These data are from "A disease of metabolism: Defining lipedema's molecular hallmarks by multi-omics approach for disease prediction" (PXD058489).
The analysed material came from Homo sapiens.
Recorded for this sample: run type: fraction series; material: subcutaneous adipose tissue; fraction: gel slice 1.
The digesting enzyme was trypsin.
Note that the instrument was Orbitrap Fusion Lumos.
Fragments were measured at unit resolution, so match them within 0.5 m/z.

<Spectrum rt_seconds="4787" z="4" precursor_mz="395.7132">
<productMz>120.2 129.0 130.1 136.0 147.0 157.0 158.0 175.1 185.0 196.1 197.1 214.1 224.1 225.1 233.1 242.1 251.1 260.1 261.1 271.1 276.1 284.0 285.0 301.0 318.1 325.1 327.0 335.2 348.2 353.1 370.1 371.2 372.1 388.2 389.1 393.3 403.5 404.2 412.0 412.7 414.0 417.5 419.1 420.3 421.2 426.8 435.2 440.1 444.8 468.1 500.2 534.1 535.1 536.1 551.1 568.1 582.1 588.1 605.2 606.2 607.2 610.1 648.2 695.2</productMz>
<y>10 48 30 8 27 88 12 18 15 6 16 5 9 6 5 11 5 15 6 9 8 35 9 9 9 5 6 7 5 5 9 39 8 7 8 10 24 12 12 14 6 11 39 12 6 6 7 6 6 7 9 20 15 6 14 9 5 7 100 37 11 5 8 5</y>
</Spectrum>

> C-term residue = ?
Residue: lysine (K).

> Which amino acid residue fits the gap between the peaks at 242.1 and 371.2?
Observed difference: 129.1. Matching residue: glutamate (E). Residue mass: 129.0.

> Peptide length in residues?
The peptide has 12 residues.

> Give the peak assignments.
129.0,y1-18
136.0,immonium Y
147.0,y1
214.1,a2
224.1,b2-18
242.1,b2
260.1,y2
353.1,b3-18
371.2,b3
372.1,b3 iso1
388.2,y3
389.1,b6-18^2
393.3,y6^2
468.1,b4-17
605.2,y9^2
648.2,y5

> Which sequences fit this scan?
KLENM[+15.9949]YHLFQLK 99%

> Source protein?
Spectrin beta chain, erythrocytic (SPTB, P11277), residues 1685 to 1696.

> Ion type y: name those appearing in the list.
y1, y2, y3, y5, y6 and y9.